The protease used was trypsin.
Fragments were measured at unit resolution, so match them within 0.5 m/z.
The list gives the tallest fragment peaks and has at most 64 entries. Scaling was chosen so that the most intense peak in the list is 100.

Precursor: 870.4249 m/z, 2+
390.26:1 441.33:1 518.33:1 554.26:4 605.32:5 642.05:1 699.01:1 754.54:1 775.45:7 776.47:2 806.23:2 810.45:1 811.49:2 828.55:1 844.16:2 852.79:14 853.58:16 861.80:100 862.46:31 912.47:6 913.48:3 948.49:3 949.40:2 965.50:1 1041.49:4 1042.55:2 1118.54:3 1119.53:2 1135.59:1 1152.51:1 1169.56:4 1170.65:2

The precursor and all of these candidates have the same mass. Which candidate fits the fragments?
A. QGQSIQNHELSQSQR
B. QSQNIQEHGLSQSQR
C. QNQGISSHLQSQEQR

B fits best. Matched b and y ions stand at 6 for A, 13 for B and 4 for C.

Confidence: secure, 99%
Peak assignments: prec-H2O++ (861.80), y7 (775.45), y8 (912.47), y5 (605.32), y10 (1169.56), y9 (1041.49), b5-NH3 (554.26), b8-NH3 (948.49), y8 M+1 (913.48), b10-NH3 (1118.54), y10 M+1 (1170.65), y7 M+1 (776.47), y9 M+1 (1042.55), b8-NH3 M+1 (949.40), b10-NH3 M+1 (1119.53), y3 (390.26), b10 (1135.59)